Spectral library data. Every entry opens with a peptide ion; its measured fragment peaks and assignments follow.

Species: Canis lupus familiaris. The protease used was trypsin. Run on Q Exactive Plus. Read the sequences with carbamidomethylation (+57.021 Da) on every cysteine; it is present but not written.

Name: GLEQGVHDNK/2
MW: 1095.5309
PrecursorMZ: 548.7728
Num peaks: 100
84.08 31 K-NH3 immonium
86.10 72 L/I immonium
87.06 3 N immonium
100.08 6
101.07 11 Q immonium
102.06 26 E immonium
110.07 27 H immonium
112.09 4
120.08 5
127.09 48
129.07 12
129.10 40 y1-H2O+
133.04 4
136.08 3
139.09 3
143.12 100 a2+
145.06 3
145.10 18
147.08 7
147.11 22 y1+
155.08 37
163.11 7
167.08 4
171.11 39 b2+
173.13 9
175.12 9
185.09 3
185.16 3
186.09 3 int(QG)
189.09 3
197.09 3
201.12 6
212.10 5
213.09 3
215.14 4
217.08 3
218.15 4
224.10 12
226.12 5
228.13 4
234.15 5
235.12 4
240.10 15 int(EQ-H2O)
242.11 12
253.09 13 int(HD)
253.13 3
255.14 3
258.11 5 int(EQ)
258.14 11
261.16 24 y2+
276.15 6
281.12 10
294.16 4 int(GVH)
297.12 5
299.13 8
300.16 4 b3+
307.14 4
315.20 3
321.18 4
334.17 3
350.15 2
350.18 3
367.16 5
376.18 11 y3+
378.18 6
384.15 2
385.15 3
390.19 3 y7-H2O++
390.68 5 y7-NH3++
396.19 3
399.19 4
405.19 3
409.18 5 int(GVHD)
435.22 3
454.71 10 y8-H2O++
464.21 7
513.24 21 y4+
519.23 3
520.21 5
533.25 3
539.76 3 parent-H2O++
546.26 5
603.27 7
631.26 3
635.27 4
648.27 5
652.30 4
666.29 4
669.33 18 y6+
700.33 18
746.37 2
762.35 6
766.32 4
780.36 15 y7-NH3+
797.38 19
836.38 3 b8+
854.40 5
926.44 10 y8+
941.43 6
982.39 3
Match probability: 99%

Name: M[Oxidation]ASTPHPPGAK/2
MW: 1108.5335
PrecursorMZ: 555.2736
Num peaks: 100
84.04 19
84.08 30 K-NH3 immonium
86.10 77
88.04 25
101.07 10
102.06 16
105.07 6
110.07 31 H immonium
112.09 3
115.09 3
120.08 4
126.06 8
127.09 25
129.07 4
129.10 38 y1-H2O+
141.07 3
143.08 3
145.10 4
147.11 30 y1+
155.08 19 b2-CH4SO+
166.06 4
171.08 14
175.12 13
181.06 10
186.12 3
189.09 11
191.08 54 a2+
197.13 6
199.07 10
201.12 9 y2-NH3+
207.12 11
212.10 4
215.14 3
216.10 6
217.08 3
218.15 5 y2+
219.08 41 b2+
226.12 6 int(PGA)
230.11 3
230.15 6
235.12 10
242.11 6 b3-CH4SO+
244.13 3
244.16 9
248.16 4
251.15 3
262.09 3
263.11 3
267.11 12
275.17 3 y3+
289.19 9
294.15 13
306.11 4 b3+
312.17 3
314.10 11
332.11 8
338.15 11
341.18 20
352.20 5 y7++
358.21 3
372.15 4
372.22 19 y4+
380.19 4
389.15 6 b4-H2O+
391.17 4
399.19 4
399.24 3
400.25 6
401.25 8
404.20 4
409.18 4
423.20 5 int(STPH)
426.24 3
429.25 4
433.75 15
469.28 100 y5+
486.27 9
486.75 4
491.26 5
493.24 5
514.76 6
523.27 4 parent-CH4SO++
537.28 8
546.28 3
546.79 3
550.27 10
601.29 30
606.33 6 y6+
639.32 7
647.27 3
665.29 21
703.39 19 y7+
714.38 4
804.43 5
829.40 3
838.42 4
868.43 4
891.47 13 y9+
962.50 6 y10+
972.48 3
Match probability: 99%

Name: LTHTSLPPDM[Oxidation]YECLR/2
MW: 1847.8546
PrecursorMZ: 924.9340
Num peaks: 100
127.09 9
129.10 3
136.08 7 Y immonium
138.07 3
141.10 4
145.10 5
155.08 18
169.10 2
171.11 12
175.12 14 y1+
195.09 3
216.13 43
226.12 8
228.13 4
239.11 23
244.09 3
244.13 5
244.17 7
268.13 3
270.11 34
288.20 3 y2+
293.11 4
308.13 6 int(HTS-H2O)
308.17 7
326.14 4 int(HTS)
338.18 3
340.16 3 int(THT)
341.22 3
352.20 17 b3+
368.16 4
373.17 5
387.20 3
395.20 16
405.18 14
415.20 3
421.22 8
433.17 8
439.23 4 int(HTSL)
448.23 6 y3+
453.25 12 b4+
454.30 5
472.23 3
478.24 4
494.27 4
522.27 20 b5-H2O+
534.22 3
540.28 12 b5+
562.22 7
566.76 6 y9-CH4SO++
585.31 3
595.28 7
598.76 5 y9++
607.36 7
612.31 3
625.37 6 a6+
635.35 20 b6-H2O+
653.36 8 b6+
656.35 5
670.34 3
719.87 8
722.24 4
748.36 3
755.31 16
776.86 5
794.29 4
794.80 5
803.30 35
805.39 4
808.87 4 y13-H2O++
817.87 3 y13++
823.37 14 y6-CH4SO+
842.41 16
878.45 5
883.93 3
884.35 11
887.37 9 y6+
926.97 11
938.40 5 y7-CH4SO+
955.47 3
986.51 3
1002.40 3 y7+
1035.45 7 y8-CH4SO+
1044.39 29
1099.46 5 y8+
1105.50 2
1114.54 7
1132.51 100 y9-CH4SO+
1173.42 16
1196.51 59 y9+
1245.59 9 y10-CH4SO+
1309.58 5 y10+
1332.63 17 y11-CH4SO+
1336.50 17
1396.63 8 y11+
1433.69 15
1438.74 9
1451.53 11
1497.67 6 y12+
1508.54 20
1605.59 27
Match probability: 99%

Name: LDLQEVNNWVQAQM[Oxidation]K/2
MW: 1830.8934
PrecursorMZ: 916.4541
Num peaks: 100
129.07 7
129.10 25 y1-H2O+
131.12 22
136.08 8
147.11 18 y1+
159.09 9 W immonium
175.12 11
199.18 12
200.10 8 int(QA)
201.12 47 a2+
204.13 13
212.10 5
213.09 7
227.17 12
228.13 9 int(VQ)
229.09 8 int(NN)
229.12 100 b2+
230.15 15 y2-CH4SO+
242.15 72 int(LQ)
246.14 6
258.11 47 int(QE)
275.17 14
294.15 66 y2+
314.21 8 a3+
328.16 13 int(VNN)
341.18 15
342.20 34 b3+
355.18 6
357.18 41 int(DLQ)
359.23 25
371.19 29 int(LQE)
385.17 7
404.20 34 y3-H2O+
405.18 24 y3-NH3+
414.21 6 int(WVQ)
415.17 23 int(NNW)
422.21 22 y3+
425.24 7
429.25 53 y4-CH4SO+
439.22 8
442.27 8 a4+
457.23 5
469.20 11
470.26 27 b4+
475.20 6 int(QAQM[Oxidation])
486.22 35 int(DLQE)
493.24 87 y4+
514.24 17 int(VNNW)
523.26 6
539.29 13
554.28 6
557.30 45 y5-CH4SO+
574.27 6
599.30 35 b5+
613.31 6
615.29 5
621.30 61 y5+
625.27 9
642.03 8
643.28 8
656.37 41 y6-CH4SO+
664.30 5
679.30 5
681.33 7
690.03 19
696.32 10
698.37 14 b6+
713.34 11
720.37 50 y6+
725.32 7
727.84 5
754.32 10
795.38 7 b7-NH3+
803.11 5
812.42 5 b7+
824.37 5
836.37 5
842.45 23 y7-CH4SO+
853.39 6
906.44 33 y7+
909.43 6 b8-NH3+
924.42 5
939.46 8
956.50 22 y8-CH4SO+
1003.48 7 y8-NH3+
1020.50 20 y8+
1070.53 58 y9-CH4SO+
1095.51 8 b9-NH3+
1117.50 16 y9-NH3+
1134.54 49 y9+
1169.61 34 y10-CH4SO+
1199.54 5
1216.58 12 y10-NH3+
1233.60 26 y10+
1280.63 9
1298.65 35 y11-CH4SO+
1344.64 6 y11-H2O+
1362.63 21 y11+
1409.68 11
1473.67 6 y12-NH3+
Match probability: 99%